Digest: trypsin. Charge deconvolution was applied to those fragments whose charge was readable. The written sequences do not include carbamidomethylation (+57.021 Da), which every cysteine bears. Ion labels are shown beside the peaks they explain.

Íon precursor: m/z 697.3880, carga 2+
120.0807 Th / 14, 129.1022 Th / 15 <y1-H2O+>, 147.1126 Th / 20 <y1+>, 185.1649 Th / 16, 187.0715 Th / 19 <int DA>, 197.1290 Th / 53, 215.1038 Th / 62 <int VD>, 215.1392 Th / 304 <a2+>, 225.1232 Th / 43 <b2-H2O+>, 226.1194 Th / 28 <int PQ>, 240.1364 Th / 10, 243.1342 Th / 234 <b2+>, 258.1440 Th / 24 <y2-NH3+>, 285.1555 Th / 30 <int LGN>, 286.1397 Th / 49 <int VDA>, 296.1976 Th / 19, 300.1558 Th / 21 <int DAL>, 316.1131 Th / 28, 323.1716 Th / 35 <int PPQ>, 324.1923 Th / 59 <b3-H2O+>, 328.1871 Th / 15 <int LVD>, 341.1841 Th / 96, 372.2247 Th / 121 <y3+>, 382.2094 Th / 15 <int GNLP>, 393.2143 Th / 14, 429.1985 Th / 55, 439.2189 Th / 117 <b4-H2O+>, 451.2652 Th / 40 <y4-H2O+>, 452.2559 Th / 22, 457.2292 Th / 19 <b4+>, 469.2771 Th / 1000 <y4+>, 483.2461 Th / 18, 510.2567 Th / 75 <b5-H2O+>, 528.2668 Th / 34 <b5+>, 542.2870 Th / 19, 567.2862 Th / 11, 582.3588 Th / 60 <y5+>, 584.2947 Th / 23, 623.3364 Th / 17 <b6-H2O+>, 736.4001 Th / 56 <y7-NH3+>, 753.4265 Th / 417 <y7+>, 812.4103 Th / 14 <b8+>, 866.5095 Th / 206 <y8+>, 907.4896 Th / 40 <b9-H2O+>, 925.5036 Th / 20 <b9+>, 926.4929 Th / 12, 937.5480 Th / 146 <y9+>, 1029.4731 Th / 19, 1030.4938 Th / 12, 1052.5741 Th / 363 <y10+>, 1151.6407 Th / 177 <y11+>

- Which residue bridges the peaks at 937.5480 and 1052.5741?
  Between the peaks lies a gap of 115.0261, matching aspartate (D), for which the residue mass is 115.0269.

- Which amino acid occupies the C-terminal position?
  K = lysine.

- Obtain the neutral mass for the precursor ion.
  The value is 1392.761 Da, the product of (m/z − 1.00728) and 2.

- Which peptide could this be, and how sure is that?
  ELVDALGNLPPQK (firm)

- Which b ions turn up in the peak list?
  b2, b4, b5, b8 and b9.